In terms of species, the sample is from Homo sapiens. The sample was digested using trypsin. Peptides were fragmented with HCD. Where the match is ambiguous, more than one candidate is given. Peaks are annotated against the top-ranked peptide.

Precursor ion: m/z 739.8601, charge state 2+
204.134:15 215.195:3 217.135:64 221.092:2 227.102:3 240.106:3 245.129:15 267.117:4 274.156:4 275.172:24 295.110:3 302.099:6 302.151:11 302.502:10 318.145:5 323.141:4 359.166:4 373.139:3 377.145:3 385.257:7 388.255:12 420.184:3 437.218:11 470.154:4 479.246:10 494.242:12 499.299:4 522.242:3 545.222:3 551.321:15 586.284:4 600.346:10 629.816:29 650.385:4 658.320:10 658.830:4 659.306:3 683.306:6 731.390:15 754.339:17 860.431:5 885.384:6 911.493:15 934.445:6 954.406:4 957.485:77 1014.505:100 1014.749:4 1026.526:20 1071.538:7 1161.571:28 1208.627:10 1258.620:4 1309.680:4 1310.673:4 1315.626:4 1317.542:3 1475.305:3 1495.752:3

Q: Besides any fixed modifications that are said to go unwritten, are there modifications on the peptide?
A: No reportable modification.

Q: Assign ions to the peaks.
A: 385.257 -> y(3) +PLR, 499.299 -> y(4) +N, 600.346 -> y(5) +T, 731.390 -> y(6) +M, 860.431 -> y(7) +E, 957.485 -> y(8) +P, 479.246 -> y(8)^2, 1014.505 -> y(9) +G, 1161.571 -> y(10) +F, 1258.620 -> y(11) +P, 629.816 -> y(11)^2, 658.320 -> y(12)^2 +G, 221.092 -> b(2) +YG, 318.145 -> b(3) +P, 522.242 -> b(5) +FG, 494.242 -> a(5), 217.135 -> PF-CO internal, 227.102 -> PE internal, 245.129 -> PF internal, 302.151 -> GPF internal

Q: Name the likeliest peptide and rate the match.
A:
#1 YGPFGPEMTNPLR, firm

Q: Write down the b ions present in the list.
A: b2, b3 and b5.